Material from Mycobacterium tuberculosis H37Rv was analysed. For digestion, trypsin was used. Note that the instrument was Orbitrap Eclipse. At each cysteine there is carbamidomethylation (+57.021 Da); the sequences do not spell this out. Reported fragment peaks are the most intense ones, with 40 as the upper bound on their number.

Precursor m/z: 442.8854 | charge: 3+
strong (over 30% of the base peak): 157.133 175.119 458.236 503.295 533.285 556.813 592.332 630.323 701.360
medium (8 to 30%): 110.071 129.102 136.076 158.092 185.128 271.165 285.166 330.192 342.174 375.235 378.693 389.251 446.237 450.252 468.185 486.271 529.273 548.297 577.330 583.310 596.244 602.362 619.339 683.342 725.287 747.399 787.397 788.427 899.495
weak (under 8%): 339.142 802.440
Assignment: SNHEQEVNTLR
Assignment confidence: 0.99
Other candidates: none
Precursor error: +1.5 ppm
Intensity explained: 24%
Observed mass: 1325.634 Da
Residues whose order the peaks leave open: S1-H3, T9-L10
Annotated peaks:
y1	175.119
y3	389.251
y4	503.295
y5	602.362
b3	339.142
b4	468.185
b5	596.244
b6	725.287
y1-NH3	158.092
y4-NH3	486.271
immonium H	110.071